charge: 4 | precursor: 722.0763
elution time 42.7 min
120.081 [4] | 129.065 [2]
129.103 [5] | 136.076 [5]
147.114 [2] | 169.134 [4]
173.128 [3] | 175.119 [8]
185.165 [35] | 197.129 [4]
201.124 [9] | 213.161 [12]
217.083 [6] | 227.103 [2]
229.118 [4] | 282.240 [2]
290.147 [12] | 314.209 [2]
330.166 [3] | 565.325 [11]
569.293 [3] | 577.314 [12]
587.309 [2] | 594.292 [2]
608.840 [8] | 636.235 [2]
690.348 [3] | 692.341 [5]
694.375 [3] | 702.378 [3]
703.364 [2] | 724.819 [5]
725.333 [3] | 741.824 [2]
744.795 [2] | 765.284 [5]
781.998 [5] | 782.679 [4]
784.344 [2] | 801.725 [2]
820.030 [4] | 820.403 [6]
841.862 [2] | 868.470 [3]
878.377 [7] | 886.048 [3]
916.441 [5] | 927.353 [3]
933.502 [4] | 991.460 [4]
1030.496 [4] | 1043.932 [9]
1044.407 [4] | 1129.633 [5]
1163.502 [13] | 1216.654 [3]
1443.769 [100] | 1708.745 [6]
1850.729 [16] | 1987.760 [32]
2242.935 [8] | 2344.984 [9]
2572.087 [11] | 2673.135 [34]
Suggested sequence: LVTDLTK[Formyl]VHTEC[Carbamidomethyl]C[Carbamidomethyl]HGDLLEC[Carbamidomethyl]ADDR
Posterior probability: 85%
Lower-ranked matches: n/a
Modifications: formylation on K7, carbamidomethylation on C12, carbamidomethylation on C13 and carbamidomethylation on C20; Formula: C117H189N35O44S3; Monoisotopic mass: 2884.2790 Da; Mass error: -1.0 ppm; Matched intensity: 47%; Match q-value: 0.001; From protein: Albumin (ALB, P02768); Residues: 258-281; Protein's organism: Homo sapiens
Ion assignments:
120.081 [4] "?" | 129.065 [2] "?"
129.103 [5] "?" | 136.076 [5] "?"
147.114 [2] "?" | 169.134 [4] "?"
173.128 [3] "internal VT-CO" | 175.119 [8] "y1"
185.165 [35] "a2" | 197.129 [4] "?"
201.124 [9] "internal VT" | 213.161 [12] "b2"
217.083 [6] "internal TD" | 227.103 [2] "?"
229.118 [4] "internal DL" | 282.240 [2] "?"
290.147 [12] "y2" | 314.209 [2] "b3"
330.166 [3] "internal TDL" | 565.325 [11] "?"
569.293 [3] "?" | 577.314 [12] "?"
587.309 [2] "?" | 594.292 [2] "?"
608.840 [8] "?" | 636.235 [2] "y5"
690.348 [3] "?" | 692.341 [5] "?"
694.375 [3] "?" | 702.378 [3] "?"
703.364 [2] "?" | 724.819 [5] "?"
725.333 [3] "?" | 741.824 [2] "?"
744.795 [2] "?" | 765.284 [5] "y6"
781.998 [5] "y19^3" | 782.679 [4] "?"
784.344 [2] "?" | 801.725 [2] "?"
820.030 [4] "?" | 820.403 [6] "?"
841.862 [2] "?" | 868.470 [3] "?"
878.377 [7] "y7" | 886.048 [3] "?"
916.441 [5] "?" | 927.353 [3] "?"
933.502 [4] "?" | 991.460 [4] "y8"
1030.496 [4] "?" | 1043.932 [9] "y17^2"
1044.407 [4] "?" | 1129.633 [5] "?"
1163.502 [13] "y10" | 1216.654 [3] "?"
1443.769 [100] "?" | 1708.745 [6] "?"
1850.729 [16] "y15" | 1987.760 [32] "y16"
2242.935 [8] "y18" | 2344.984 [9] "?"
2572.087 [11] "y21" | 2673.135 [34] "y22"

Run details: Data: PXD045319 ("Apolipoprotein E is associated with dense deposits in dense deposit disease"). The sample is from Homo sapiens. Experimental condition: material: laser-microdissected glomeruli (FFPE kidney biopsy). Enzymatic digestion was performed using trypsin.